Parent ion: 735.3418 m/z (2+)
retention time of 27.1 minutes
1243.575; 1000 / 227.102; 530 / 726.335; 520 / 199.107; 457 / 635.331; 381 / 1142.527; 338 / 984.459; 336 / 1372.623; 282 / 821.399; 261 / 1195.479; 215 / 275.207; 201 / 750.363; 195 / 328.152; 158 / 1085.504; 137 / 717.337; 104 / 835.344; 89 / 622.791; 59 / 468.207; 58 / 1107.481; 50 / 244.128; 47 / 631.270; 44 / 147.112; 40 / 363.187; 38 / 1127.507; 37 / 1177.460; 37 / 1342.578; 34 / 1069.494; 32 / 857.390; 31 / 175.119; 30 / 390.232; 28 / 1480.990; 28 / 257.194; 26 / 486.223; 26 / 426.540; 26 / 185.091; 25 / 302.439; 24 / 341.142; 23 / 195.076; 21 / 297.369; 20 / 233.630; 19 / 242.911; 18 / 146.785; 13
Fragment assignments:
* 147.11 = y1 +K
* 275.21 = y2 +K
* 390.23 = y3 +D
* 635.33 = y6 +GST
* 750.36 = y7 +D
* 821.40 = y8 +A
* 984.46 = y9 +Y
* 1085.50 = y10 +T
* 1142.53 = y11 +G
* 1243.58 = y12 +T
* 1372.62 = y13 +E
* 227.10 = b2 +PE
* 328.15 = b3 +T
* 486.22 = b5 +GT
* 835.34 = b8 +YAD
* 1195.48 = b12
* 257.19 = y2-H2O
* 468.21 = b5-H2O
* 631.27 = b6-H2O
* 1177.46 = b12-H2O
* 199.11 = a2
* 726.34 = parent-H2O++
* 244.13 = internal-DK
Top candidate: PETGTYADGSTDKK, probability 99%
Modifications: none
Chemical formula: C61H96N16O26
Theoretical neutral mass: 1468.6682 Da
Share of listed intensity explained: 90%
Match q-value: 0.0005
Protein match: SUPPRESSOR-OF-WHITE-APRICOT/SURP RNA-binding domain containing protein 1 (SWAP1, O49570)
Protein positions: 591-604
Taxon: Arabidopsis thaliana
Precursor neutral mass: 1468.669 Da
Termini: one end was not made by the enzyme
Order not fixed by the main ion series: G9-T11

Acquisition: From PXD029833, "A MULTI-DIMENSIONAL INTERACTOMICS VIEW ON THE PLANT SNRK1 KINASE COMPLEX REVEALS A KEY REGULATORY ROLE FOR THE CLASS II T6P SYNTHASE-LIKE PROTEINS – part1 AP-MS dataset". Species: Arabidopsis thaliana. The protein sample was treated with trypsin for digestion.